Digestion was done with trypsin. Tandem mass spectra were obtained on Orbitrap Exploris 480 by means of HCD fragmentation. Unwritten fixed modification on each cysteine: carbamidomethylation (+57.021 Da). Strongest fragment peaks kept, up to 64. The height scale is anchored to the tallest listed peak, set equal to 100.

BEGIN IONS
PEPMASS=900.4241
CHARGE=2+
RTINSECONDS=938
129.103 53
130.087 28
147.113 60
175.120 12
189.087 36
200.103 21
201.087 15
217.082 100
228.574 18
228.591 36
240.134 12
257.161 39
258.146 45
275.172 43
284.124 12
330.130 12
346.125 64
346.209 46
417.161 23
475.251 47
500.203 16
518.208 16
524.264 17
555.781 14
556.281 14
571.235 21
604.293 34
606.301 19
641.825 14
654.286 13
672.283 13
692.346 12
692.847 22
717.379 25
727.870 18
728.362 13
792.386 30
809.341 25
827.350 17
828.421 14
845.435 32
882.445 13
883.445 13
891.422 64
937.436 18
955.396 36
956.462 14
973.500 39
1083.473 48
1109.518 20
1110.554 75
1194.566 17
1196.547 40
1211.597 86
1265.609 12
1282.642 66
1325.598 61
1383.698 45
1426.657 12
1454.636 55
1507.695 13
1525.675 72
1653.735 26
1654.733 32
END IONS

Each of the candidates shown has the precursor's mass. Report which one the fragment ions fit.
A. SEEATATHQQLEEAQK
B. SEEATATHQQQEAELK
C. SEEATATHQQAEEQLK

Choose A, SEEATATHQQLEEAQK.

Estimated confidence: firm, 99%
Peak annotations: 129.10 [y1-H2O], 130.09 [y1-NH3], 147.11 [y1], 189.09 [a2], 200.10 [AQ internal], 201.09 [EA internal], 217.08 [b2], 257.16 [y2-H2O], 258.15 [y2-NH3], 275.17 [y2], 330.13 [EEA internal], 346.13 [b3], 346.21 [y3], 417.16 [b4], 475.25 [y4], 500.20 [b5-H2O], 518.21 [b5], 555.78 [y9++], 556.28 [y9++ isotope], 571.24 [b6-H2O], 604.29 [y5], 606.30 [y10++], 641.83 [y11++], 672.28 [b7-H2O], 692.35 [y12++], 717.38 [y6], 727.87 [y13++], 792.39 [y14++], 809.34 [b8-H2O], 827.35 [b8], 828.42 [y7-NH3], 845.44 [y7], 891.42 [prec-H2O++], 956.46 [y8-NH3], 973.50 [y8], 1083.47 [b10], 1110.55 [y9], 1194.57 [y10-NH3], 1196.55 [b11], 1211.60 [y10], 1265.61 [y11-NH3], 1282.64 [y11], 1325.60 [b12], 1383.70 [y12], 1454.64 [b13], 1525.68 [b14], 1653.74 [b15], 1654.73 [b15 isotope]